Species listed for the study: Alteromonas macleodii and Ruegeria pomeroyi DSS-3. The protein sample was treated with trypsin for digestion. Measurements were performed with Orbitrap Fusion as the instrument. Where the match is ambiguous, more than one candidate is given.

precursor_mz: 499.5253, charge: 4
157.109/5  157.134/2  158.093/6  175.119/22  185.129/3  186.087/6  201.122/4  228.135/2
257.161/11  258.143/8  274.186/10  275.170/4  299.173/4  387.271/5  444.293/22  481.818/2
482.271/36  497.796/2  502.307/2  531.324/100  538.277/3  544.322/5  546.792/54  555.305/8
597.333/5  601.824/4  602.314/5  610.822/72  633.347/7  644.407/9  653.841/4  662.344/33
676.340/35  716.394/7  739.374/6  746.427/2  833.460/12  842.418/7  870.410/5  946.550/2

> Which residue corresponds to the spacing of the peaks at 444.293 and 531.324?
gap=87.031; residue=serine (S); residue mass=87.032

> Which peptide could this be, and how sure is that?
RPIDPERIDQMISGIVR
Posterior probability: 99%
Not ruled out: -

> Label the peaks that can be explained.
  175.12 y1 +R
  274.19 y2 +V
  387.27 y3 +I
  444.29 y4 +G
  531.32 y5 +S
  644.41 y6 +I
  482.27 b4
  546.79 b9(2+)
  610.82 b10(2+) +Q
  676.34 b11(2+) +M
  157.11 y1-18
  158.09 y1-17
  257.16 y2-17
  538.28 b9-17(2+)
  602.31 b10-17(2+)
  201.12 int. IS
  258.14 int. ISG
  739.37 int. PERIDQ

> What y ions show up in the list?
y1, y2, y3, y4, y5 and y6.

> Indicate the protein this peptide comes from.
Transcriptional repressor NrdR (nrdR, Q5LSL4, Ruegeria pomeroyi), residues 77 to 93.